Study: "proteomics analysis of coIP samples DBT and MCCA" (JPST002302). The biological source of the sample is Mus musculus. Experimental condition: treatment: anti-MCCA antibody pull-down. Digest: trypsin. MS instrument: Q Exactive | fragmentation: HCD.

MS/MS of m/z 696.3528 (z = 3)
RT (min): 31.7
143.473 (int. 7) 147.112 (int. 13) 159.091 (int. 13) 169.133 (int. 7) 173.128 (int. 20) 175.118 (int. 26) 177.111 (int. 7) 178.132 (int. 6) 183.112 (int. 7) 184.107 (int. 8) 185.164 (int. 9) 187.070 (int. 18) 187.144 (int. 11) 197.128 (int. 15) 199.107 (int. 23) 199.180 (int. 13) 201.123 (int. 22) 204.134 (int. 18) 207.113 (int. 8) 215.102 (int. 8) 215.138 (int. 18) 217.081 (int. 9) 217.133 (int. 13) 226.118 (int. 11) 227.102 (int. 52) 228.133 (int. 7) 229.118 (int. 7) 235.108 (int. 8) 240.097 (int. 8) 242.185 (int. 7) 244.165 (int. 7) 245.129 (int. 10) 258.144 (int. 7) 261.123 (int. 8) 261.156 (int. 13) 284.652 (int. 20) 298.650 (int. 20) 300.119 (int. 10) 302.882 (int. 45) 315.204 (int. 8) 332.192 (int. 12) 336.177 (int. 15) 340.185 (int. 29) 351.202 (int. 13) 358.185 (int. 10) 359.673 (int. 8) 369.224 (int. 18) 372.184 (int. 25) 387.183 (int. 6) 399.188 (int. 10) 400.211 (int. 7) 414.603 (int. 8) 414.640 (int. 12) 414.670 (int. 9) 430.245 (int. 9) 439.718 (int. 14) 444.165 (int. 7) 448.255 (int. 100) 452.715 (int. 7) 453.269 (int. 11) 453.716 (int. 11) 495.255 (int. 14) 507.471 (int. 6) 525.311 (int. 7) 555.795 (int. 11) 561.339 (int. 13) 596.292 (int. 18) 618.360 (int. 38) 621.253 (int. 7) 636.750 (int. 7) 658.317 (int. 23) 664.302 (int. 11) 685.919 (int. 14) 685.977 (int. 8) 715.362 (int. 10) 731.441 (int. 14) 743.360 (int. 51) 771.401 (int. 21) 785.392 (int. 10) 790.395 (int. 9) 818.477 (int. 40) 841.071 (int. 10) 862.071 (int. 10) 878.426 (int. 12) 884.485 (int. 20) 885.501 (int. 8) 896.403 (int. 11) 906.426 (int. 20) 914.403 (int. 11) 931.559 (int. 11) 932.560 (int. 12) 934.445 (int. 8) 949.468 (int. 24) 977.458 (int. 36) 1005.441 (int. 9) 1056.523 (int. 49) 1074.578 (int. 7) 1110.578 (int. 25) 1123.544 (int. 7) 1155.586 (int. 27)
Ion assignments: 743.360 (b5) | 977.458 (b7) | 340.185 (int(PEL)) | 372.184 (b5^2) | 1110.578 (y9) | 949.468 (a7) | 658.317 (y5) | 771.401 (y6) | 906.426 (b6) | 884.485 (y7) | 298.650 (b4^2) | 596.292 (b4) | 336.177 (b2) | 495.255 (y4) | 147.112 (y1) | 261.156 (y2) | 332.192 (y3) | 878.426 (b13^2) | 555.795 (y9^2) | 453.716 (b6^2) | 453.269 (int(PELL)) | 715.362 (b11^2)
Putative peptide: (ac)-RHPYFYAPELLYYANK (85%)
PTMs: acetylation on the N-terminus; Formula: C102H139N23O25; Calculated monoisotopic mass: 2086.0312 Da; Explained intensity: 28%; Bonds covered: 12 of 15; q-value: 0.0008; Precursor neutral mass: 2086.037 Da; Residues the ladder does not order: R1-H2, P3-Y4, P8-E9